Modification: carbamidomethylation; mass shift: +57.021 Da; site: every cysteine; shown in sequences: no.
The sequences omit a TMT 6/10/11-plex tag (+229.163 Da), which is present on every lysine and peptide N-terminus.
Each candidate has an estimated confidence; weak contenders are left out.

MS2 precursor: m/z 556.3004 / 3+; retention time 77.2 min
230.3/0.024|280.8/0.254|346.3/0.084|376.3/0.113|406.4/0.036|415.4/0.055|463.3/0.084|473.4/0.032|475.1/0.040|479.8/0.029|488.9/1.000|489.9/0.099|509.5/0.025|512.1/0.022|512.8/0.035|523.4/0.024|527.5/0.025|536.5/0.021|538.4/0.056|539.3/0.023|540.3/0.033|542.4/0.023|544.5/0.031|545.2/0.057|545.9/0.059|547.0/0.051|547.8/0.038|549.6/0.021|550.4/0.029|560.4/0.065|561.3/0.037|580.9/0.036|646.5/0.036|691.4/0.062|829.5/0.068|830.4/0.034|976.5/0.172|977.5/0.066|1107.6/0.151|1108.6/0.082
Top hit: ASPQSEFMPSK
Match confidence: very high
Modified residues: only the fixed ones | Intensity explained: 75% | Backbone bonds with an ion: 5 of 10 | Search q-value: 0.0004 | Measured neutral mass: 1665.879 Da | Stretches of unproven order: A1-E6
Annotated peaks: y3^2+ 280.8, y4^2+ 346.3, y1 376.3, b6-H2O^2+ 406.4, b6^2+ 415.4, y2 463.3, b7-H2O^2+ 479.8, b7^2+ 488.9, y3-H2O 542.4, y3 560.4, b10^2+ 646.5, y4 691.4, b6 829.5, b6 M+1 830.4, b7 976.5, b7 M+1 977.5, b8 1107.6, b8 M+1 1108.6

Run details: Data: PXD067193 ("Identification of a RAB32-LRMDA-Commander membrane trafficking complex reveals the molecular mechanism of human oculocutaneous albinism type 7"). Sample organism: Homo sapiens. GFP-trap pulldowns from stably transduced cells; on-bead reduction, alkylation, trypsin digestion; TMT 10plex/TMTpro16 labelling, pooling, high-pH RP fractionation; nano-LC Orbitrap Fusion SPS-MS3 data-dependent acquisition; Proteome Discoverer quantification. Sample conditions: material: GFP-trap pulldown from cultured cells; treatment: GFP-trap pull-down; method: TMT 10plex, high-pH fractionated, SPS-MS3, Proteome Discoverer result file. Proteins were digested with trypsin. The method of fragmentation was CID. Fragment masses are of low resolution, good to about 0.5 m/z.